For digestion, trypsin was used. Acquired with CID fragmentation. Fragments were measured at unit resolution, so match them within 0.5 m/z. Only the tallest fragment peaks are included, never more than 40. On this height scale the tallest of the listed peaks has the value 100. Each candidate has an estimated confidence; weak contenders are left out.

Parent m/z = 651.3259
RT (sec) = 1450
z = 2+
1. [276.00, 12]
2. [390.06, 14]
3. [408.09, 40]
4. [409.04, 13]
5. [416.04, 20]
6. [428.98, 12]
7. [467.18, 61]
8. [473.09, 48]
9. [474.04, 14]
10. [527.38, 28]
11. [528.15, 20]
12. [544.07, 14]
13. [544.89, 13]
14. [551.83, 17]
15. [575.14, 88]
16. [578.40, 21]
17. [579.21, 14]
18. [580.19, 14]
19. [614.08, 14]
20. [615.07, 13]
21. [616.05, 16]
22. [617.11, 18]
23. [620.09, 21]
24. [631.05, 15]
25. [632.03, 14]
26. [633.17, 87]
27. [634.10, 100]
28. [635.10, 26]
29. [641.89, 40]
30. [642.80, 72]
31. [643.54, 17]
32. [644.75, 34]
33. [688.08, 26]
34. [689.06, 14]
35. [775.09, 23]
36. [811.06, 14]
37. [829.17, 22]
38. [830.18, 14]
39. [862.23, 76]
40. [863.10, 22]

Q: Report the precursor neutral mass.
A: It comes to 1300.637 Da, via (m/z − 1.00728) × 2.

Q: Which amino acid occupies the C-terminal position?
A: That is arginine (R).

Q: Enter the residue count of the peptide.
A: The peptide is 15 residues long.

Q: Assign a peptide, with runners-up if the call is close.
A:
  AALEAASGSAGPGSR - 0.99

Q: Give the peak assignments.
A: y4 (416.04), y5 (473.09), y6 (544.07), y7 (631.05), y8 (688.08), y9 (775.09), b7 (614.08), b10 (829.17), b10-H2O (811.06), precursor-H2O²⁺ (641.89), y5 M+1 (474.04), y8 M+1 (689.06), b10 M+1 (830.18)

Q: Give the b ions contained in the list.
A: b7 and b10.

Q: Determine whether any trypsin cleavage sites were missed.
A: No.